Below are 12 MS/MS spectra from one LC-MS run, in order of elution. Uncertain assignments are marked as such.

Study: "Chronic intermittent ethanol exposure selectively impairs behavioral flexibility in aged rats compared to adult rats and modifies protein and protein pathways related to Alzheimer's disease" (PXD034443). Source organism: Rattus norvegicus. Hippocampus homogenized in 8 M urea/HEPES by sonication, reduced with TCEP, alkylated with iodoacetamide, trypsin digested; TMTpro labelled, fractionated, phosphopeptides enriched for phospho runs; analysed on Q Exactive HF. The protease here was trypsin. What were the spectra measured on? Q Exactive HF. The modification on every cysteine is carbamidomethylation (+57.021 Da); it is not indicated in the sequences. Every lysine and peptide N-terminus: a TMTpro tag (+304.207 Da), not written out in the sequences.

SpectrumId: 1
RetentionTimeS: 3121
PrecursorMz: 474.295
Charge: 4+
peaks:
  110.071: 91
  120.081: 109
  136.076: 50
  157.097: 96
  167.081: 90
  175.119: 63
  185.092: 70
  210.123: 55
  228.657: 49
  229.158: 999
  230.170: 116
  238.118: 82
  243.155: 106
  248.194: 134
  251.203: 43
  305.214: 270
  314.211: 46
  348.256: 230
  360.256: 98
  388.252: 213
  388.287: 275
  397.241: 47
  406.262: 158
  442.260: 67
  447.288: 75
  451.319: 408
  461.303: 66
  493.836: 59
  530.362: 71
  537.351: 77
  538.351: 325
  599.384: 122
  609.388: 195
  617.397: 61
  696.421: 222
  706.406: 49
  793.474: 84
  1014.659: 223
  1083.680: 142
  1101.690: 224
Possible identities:
#1 TPPKS[-18.0106]PSASK | tentative
#2 T[-18.0106]PPKSPSASK | doubtful
Assigned peaks for the leading candidate: tag ion at 305.214, y5++ at 397.241, b1 at 406.262, y1 at 451.319, y2 at 538.351, internal PKS[-18.0106] at 599.384, y3 at 609.388, y4 at 696.421, y5 at 793.474, b4-H2O at 1014.659, b5-H2O at 1083.680, b5 at 1101.690

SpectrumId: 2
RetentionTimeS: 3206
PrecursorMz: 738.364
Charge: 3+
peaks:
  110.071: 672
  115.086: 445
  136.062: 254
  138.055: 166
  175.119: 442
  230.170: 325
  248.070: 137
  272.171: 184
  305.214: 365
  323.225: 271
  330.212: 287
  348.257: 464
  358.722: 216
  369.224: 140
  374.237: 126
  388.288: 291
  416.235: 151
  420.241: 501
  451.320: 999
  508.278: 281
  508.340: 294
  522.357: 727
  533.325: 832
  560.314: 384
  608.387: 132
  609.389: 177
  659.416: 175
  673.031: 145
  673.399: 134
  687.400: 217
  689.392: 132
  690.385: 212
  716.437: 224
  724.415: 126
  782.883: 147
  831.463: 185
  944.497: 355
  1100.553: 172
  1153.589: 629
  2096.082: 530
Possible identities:
#1 DIPGQES[+79.9663]SPSN[+0.9840]GHAK | fairly confident
Assigned peaks: imm H at 110.071, tag ion at 305.214, y3++ at 330.212, y4++ at 358.722, y5++ at 416.235, b1 at 420.241, y1 at 451.320, y7++ at 508.278, y2 at 522.357, b2 at 533.325, y3 at 659.416, b4 at 687.400, y4 at 716.437, y5 at 831.463, b6 at 944.497, b8-H3PO4 at 1100.553

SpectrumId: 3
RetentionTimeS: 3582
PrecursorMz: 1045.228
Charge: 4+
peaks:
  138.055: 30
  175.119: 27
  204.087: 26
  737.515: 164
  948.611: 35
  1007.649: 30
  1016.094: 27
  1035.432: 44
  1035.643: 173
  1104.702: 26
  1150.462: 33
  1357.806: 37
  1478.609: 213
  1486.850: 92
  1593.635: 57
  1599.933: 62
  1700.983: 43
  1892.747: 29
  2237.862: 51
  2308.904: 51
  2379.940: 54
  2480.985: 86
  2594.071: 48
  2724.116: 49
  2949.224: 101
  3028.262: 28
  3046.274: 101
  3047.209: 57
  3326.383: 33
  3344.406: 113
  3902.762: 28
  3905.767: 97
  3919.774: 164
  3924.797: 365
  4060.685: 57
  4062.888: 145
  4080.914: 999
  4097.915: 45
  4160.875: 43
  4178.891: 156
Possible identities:
#1 KPNSPPQELTAAS[+79.9663]EETESN[+0.9840]GRDDENGEESSGAR | fairly confident
Assigned peaks: y1 at 175.119, b1 at 737.515, b3 at 948.611, a4 at 1007.649, y10 at 1035.432, b4 at 1035.643, y11 at 1150.462, b7 at 1357.806, y14 at 1478.609, b8 at 1486.850, y15 at 1593.635, b9 at 1599.933, b10 at 1700.983, y18-H2O at 1892.747, y21-H3PO4 at 2237.862, y22-H3PO4 at 2308.904, y23-H3PO4 at 2379.940, y24-H3PO4 at 2480.985, y25-H3PO4 at 2594.071, b32-H3PO4 at 3905.767

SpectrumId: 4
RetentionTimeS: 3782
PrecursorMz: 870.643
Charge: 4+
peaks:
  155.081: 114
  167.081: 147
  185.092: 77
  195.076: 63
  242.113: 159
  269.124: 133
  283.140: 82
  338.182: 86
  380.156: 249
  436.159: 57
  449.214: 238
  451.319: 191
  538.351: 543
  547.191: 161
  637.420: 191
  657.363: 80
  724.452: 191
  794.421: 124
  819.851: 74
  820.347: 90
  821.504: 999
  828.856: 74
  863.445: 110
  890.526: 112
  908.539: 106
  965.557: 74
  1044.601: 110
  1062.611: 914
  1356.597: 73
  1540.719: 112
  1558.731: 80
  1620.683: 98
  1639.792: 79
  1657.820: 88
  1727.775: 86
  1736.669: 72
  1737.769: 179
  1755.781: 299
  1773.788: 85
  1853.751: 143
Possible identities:
#1 GSHAHS[+79.9663]GPTS[+79.9663]AGSSSVPS[+79.9663]PGQPGSPSVSK | doubtful
#2 GSHAHS[+79.9663]GPT[+79.9663]SAGSSSVPS[+79.9663]PGQPGSPSVSK | doubtful
#3 GSHAHS[+79.9663]GPTSAGS[+79.9663]SSVPS[+79.9663]PGQPGSPSVSK | doubtful
#4 GSHAHS[+79.9663]GPTSAGSS[+79.9663]SVPS[+79.9663]PGQPGSPSVSK | doubtful
Assigned peaks for the leading candidate: internal GP at 155.081, internal SP-H2O at 167.081, internal SP at 185.092, internal PGS at 242.113, internal PGQ at 283.140, y1 at 451.319, y2 at 538.351, internal PS[+79.9663]PGQ at 547.191, y3 at 637.420, b4 at 657.363, y4 at 724.452, b5 at 794.421, y5 at 821.504, b6-H3PO4 at 863.445, y6-H2O at 890.526, y6 at 908.539, y7 at 965.557, y8-H2O at 1044.601, y8 at 1062.611, b11-H3PO4 at 1356.597, b16-H3PO4 at 1773.788, b16-H2O at 1853.751

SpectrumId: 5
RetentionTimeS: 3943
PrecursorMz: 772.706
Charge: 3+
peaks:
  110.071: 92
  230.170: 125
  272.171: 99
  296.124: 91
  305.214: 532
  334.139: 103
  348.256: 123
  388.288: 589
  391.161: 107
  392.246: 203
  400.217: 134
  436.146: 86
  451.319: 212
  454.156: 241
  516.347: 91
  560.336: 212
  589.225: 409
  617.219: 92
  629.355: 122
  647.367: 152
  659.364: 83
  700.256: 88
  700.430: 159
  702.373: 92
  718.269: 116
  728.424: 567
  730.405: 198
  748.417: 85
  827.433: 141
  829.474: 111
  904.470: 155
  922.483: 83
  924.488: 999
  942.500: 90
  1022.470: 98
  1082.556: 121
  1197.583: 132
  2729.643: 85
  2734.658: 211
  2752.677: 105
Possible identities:
#1 SPASTSSVN[+0.9840]GTPGS[+79.9663]QLSTPR | fairly confident
Assigned peaks: y2 at 272.171, tag ion at 305.214, b1 at 392.246, b3 at 560.336, b4-H2O at 629.355, b4 at 647.367, b5-H2O at 730.405, b5 at 748.417, y8-H3PO4 at 827.433, b7-H2O at 904.470, b7 at 922.483, y9-H3PO4 at 924.488, y9 at 1022.470, y11-H3PO4 at 1082.556, y12-H3PO4 at 1197.583

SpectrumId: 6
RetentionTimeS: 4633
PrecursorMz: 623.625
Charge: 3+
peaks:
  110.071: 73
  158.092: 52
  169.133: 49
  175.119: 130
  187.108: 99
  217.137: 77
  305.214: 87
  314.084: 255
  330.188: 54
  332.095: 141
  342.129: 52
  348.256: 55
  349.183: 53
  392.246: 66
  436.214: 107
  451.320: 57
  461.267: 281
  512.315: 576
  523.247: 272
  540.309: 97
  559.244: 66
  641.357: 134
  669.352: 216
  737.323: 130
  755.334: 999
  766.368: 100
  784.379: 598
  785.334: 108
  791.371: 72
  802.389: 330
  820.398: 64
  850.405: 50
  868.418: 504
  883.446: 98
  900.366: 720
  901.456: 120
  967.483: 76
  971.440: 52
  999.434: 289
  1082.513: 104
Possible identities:
#1 SS[+79.9663]PEDVIMTSSSSR selected as M+2 | confident
Assigned peaks: y1-NH3 at 158.092, y1 at 175.119, tag ion at 305.214, internal PED at 342.129, y3 at 349.183, b1 at 392.246, y4 at 436.214, b2-H3PO4 at 461.267, y5 at 523.247, b2 at 559.244, y7-H2O at 737.323, y7 at 755.334, b4 at 785.334, b5-H3PO4 at 802.389, y8-H2O at 850.405, y8 at 868.418, b5 at 900.366, b6-H3PO4 at 901.456, y9 at 967.483, a6 at 971.440, b6 at 999.434, y10 at 1082.513

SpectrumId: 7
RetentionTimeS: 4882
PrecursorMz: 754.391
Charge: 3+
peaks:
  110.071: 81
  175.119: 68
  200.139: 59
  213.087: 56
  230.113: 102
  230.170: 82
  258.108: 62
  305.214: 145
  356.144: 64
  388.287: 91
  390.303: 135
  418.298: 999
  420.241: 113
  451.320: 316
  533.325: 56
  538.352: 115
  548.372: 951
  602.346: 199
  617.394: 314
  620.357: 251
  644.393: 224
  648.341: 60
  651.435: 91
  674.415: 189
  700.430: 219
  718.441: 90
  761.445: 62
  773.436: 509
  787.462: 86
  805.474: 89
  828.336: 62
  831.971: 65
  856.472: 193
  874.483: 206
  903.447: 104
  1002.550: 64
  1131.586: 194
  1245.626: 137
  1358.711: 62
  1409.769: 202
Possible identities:
#1 IPEETQENISTS[+79.9663]PK | confident
Assigned peaks: internal TQ at 230.113, internal QE at 258.108, tag ion at 305.214, internal PEE at 356.144, a1 at 390.303, b1 at 418.298, y1 at 451.320, y2 at 548.372, y3-H3PO4 at 617.394, b3 at 644.393, y4-H3PO4 at 718.441, b4 at 773.436, y5-H3PO4 at 805.474, b5-H2O at 856.472, b5 at 874.483, y5 at 903.447, b6 at 1002.550, b7 at 1131.586, b8 at 1245.626, b9 at 1358.711

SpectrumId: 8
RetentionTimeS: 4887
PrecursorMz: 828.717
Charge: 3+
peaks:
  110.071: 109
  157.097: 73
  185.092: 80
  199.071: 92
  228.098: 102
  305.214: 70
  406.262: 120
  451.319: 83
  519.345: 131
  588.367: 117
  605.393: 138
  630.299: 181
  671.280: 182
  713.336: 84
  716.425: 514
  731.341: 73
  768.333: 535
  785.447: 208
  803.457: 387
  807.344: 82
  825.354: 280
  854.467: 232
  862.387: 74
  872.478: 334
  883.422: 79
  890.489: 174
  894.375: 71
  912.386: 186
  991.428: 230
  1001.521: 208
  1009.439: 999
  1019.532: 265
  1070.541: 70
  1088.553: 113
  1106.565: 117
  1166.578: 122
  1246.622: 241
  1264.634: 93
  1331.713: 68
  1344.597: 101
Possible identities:
#1 TLS[+79.9663]QSSESGTLPSGPPGHTME | fairly confident
#2 TLSQS[+79.9663]SESGTLPSGPPGHTME | doubtful
Assigned peaks for the leading candidate: imm H at 110.071, internal PS-CO at 157.097, internal PS at 185.092, tag ion at 305.214, b1 at 406.262, b2 at 519.345, b3-H3PO4 at 588.367, y6 at 671.280, b4-H3PO4 at 716.425, y7 at 768.333, b5-H3PO4 at 803.457, y8-H2O at 807.344, y8 at 825.354, b5-H2O at 883.422, b6-H3PO4 at 890.489, y9-H2O at 894.375, y9 at 912.386, y10-H2O at 991.428, y10 at 1009.439, b7-H3PO4 at 1019.532, b8-H3PO4 at 1106.565, b10-H3PO4 at 1264.634, b10-H2O at 1344.597

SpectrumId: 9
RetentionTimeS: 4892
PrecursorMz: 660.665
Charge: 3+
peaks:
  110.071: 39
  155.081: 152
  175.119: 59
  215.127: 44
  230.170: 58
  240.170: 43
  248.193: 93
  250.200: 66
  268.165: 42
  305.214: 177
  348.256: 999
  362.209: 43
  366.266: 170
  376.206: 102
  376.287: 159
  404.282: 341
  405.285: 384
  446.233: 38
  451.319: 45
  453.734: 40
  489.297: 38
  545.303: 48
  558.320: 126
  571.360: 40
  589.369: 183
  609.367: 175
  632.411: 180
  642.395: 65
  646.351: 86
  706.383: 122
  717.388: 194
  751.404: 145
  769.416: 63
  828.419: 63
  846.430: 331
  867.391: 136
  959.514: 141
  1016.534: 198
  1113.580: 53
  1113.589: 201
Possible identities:
#1 PSS[+79.9663]PNPGIEATLQER | confident
Assigned peaks: y1 at 175.119, internal PGI at 268.165, tag ion at 305.214, b2 at 489.297, y4 at 545.303, b3-H3PO4 at 558.320, y5 at 646.351, y6 at 717.388, b5-H3PO4 at 769.416, y7-H2O at 828.419, y7 at 846.430, b5 at 867.391, y8 at 959.514, y9 at 1016.534, y10 at 1113.589

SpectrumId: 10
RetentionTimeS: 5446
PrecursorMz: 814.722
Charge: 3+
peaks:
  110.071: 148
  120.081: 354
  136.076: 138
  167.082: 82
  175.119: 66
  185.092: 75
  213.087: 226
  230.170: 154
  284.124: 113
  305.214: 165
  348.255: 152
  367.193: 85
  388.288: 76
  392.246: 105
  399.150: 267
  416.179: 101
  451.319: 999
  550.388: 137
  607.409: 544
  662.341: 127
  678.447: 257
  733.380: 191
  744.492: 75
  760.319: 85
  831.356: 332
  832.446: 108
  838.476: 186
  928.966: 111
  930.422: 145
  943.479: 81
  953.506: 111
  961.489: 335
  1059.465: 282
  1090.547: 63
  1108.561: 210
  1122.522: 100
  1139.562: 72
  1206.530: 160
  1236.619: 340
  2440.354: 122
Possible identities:
#1 SS[+79.9663]SNAVEFPDAN[+0.9840]CAGVK | fairly confident
Assigned peaks: imm F at 120.081, internal PD-CO at 185.092, internal PD at 213.087, internal PDA at 284.124, tag ion at 305.214, b1 at 392.246, internal PDAN[+0.9840] at 399.150, y1 at 451.319, y2 at 550.388, y3 at 607.409, b4-H3PO4 at 662.341, y4 at 678.447, b5-H3PO4 at 733.380, b4 at 760.319, b5 at 831.356, b6-H3PO4 at 832.446, y5 at 838.476, b6 at 930.422, y6 at 953.506, b7-H3PO4 at 961.489, b7 at 1059.465, b8-H3PO4 at 1108.561, y8 at 1139.562, b8 at 1206.530, y9 at 1236.619

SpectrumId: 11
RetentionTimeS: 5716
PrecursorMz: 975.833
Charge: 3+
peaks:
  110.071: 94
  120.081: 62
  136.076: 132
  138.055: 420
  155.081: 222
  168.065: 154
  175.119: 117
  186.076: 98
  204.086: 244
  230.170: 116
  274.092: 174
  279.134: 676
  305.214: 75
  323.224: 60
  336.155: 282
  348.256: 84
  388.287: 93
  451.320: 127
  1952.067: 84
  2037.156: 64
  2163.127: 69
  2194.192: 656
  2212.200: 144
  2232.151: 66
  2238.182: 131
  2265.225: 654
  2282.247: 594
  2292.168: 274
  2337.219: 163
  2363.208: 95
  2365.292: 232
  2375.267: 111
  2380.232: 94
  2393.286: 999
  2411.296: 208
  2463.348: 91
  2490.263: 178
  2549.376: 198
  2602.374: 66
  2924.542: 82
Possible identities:
#1 KFSLQERPAGS[+79.9663]CLEAQVGPY | tentative
#2 KFS[+79.9663]LQERPAGSCLEAQVGPY | doubtful
Assigned peaks for the leading candidate: imm F at 120.081, imm Y at 136.076, internal GP at 155.081, y2 at 279.134, tag ion at 305.214, y3 at 336.155, b12-H3PO4 at 1952.067, b13 at 2163.127, b14-H3PO4 at 2194.192, b15-H3PO4 at 2265.225, b14 at 2292.168, b15 at 2363.208, b16-H3PO4 at 2393.286, b18-H3PO4 at 2549.376

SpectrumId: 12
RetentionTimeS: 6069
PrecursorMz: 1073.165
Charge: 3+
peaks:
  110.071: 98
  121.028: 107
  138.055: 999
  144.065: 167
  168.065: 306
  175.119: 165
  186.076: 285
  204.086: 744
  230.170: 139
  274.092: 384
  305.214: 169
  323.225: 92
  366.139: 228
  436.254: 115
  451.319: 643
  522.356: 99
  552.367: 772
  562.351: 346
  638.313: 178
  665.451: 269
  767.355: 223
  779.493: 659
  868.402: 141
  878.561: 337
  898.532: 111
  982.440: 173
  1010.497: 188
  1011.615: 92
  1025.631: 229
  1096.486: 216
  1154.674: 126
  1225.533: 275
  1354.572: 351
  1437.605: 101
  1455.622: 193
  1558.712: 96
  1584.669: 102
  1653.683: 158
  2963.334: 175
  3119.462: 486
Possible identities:
#1 MSDETNNEETES[+79.9663]PSQEFVNITK | fairly confident
#2 MSDETNNEETESPS[+79.9663]QEFVNITK | doubtful
Assigned peaks for the leading candidate: tag ion at 305.214, b1 at 436.254, y1 at 451.319, y2 at 552.367, b3 at 638.313, y3 at 665.451, b4 at 767.355, y4 at 779.493, b5 at 868.402, y5 at 878.561, b6 at 982.440, y6 at 1025.631, b7 at 1096.486, y7 at 1154.674, b8 at 1225.533, b9 at 1354.572, b10-H2O at 1437.605, b10 at 1455.622, b11 at 1584.669, b12-H3PO4 at 1653.683